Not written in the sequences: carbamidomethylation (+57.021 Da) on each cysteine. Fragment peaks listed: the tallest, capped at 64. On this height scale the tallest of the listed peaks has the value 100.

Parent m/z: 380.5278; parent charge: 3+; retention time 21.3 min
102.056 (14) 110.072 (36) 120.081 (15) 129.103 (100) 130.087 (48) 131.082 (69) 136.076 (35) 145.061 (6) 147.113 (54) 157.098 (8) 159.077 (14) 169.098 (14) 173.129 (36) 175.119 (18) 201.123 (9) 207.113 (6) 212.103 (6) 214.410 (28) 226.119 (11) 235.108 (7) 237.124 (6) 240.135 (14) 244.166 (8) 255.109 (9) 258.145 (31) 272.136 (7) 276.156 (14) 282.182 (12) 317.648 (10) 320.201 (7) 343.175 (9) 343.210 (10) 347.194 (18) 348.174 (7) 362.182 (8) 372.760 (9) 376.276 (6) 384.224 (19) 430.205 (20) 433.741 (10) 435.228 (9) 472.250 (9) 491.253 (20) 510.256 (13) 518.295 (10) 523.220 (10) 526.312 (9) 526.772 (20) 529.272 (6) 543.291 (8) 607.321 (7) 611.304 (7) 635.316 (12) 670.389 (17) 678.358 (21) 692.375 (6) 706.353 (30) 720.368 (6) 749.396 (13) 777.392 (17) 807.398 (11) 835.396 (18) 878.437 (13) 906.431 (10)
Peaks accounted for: imm E 102.06; y1-18 129.10; y1-17 130.09; a2 131.08; imm Y 136.08; y1 147.11; b2 159.08; y2-18 258.15; y2 276.16; int(ADR) 343.18; y3 347.19; b4 430.21; y7^2+ 433.74; int(DRVT) 472.25; y8^2+ 491.25; y4 510.26; y9^2+ 526.77; b5 529.27; y5 611.30
Putative peptide: SADRVTYAEK
How sure: 0.99
Modified residues: none
Theoretical neutral mass: 1138.5619 Da
Precursor error: -0.2 ppm
Explained intensity: 48%
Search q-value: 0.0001
Protein: A-kinase anchor protein 11 (AKAP11, Q9UKA4)
Location: 1569-1578

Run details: Sample details: material: SDS-PAGE gel band of immunoprecipitate; treatment: immunoprecipitation with monoclonal antibody; extract: antibody pull-down, in-gel digest. The proteins had been digested by trypsin. Fragmentation = HCD.